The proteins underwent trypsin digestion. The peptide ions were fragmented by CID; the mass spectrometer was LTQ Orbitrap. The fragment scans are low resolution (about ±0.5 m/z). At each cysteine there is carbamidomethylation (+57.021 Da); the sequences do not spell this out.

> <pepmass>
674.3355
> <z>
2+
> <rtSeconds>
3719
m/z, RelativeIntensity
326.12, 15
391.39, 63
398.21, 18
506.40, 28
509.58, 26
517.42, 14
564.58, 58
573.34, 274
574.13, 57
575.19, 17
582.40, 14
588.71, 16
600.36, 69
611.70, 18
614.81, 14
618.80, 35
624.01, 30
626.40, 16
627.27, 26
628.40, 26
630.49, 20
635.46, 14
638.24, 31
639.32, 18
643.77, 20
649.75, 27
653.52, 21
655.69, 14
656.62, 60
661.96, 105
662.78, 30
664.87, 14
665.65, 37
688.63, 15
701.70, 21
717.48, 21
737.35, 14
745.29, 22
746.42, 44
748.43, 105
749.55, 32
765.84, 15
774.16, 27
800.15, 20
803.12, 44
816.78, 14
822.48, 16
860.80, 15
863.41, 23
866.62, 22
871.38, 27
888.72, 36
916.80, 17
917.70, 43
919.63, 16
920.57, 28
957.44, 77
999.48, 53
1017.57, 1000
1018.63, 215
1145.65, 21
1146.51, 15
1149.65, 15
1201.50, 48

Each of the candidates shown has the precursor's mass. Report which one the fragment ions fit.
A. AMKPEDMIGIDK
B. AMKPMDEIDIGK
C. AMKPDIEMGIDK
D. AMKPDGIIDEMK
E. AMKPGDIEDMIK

AMKPGDIEDMIK, option E. Matched b and y ion counts: 8 for A, 8 for B, 8 for C, 9 for D and 13 for E.

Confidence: secure, 99%
Marked peaks: {"391.39": "y3", "506.40": "y4", "573.34": "y10²⁺", "600.36": "b6", "748.43": "y6", "749.55": "y6 M+1", "863.41": "y7", "920.57": "y8", "957.44": "b9", "999.48": "y9-H2O", "1017.57": "y9", "1018.63": "y9 M+1", "1145.65": "y10", "1146.51": "y10 M+1", "1201.50": "b11"}